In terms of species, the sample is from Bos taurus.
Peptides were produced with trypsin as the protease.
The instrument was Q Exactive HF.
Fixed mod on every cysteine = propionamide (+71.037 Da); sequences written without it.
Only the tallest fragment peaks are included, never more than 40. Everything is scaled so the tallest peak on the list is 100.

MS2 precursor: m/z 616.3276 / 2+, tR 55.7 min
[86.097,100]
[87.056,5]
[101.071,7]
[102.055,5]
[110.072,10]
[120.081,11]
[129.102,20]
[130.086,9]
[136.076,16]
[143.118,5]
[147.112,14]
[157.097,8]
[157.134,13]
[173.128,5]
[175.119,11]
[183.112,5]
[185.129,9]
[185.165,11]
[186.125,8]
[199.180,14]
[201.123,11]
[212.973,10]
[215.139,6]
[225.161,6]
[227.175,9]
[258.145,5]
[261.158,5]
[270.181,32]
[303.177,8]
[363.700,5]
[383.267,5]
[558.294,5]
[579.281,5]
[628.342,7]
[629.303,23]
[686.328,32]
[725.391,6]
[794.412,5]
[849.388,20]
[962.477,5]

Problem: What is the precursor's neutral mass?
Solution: It is 1230.641 Da, since (m/z − 1.00728) × 2 gives that value.

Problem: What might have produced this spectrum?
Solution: {"GVLLYGPPGCGK": 0.99}

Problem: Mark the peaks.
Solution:
86.10 L/I immonium
129.10 a2
130.09 y1-NH3
136.08 Y immonium
147.11 y1
157.10 b2
186.13 y2-H2O
199.18 int. LL-CO
227.18 int. LL
270.18 b3
383.27 b4
629.30 y6
686.33 y7
849.39 y8
962.48 y9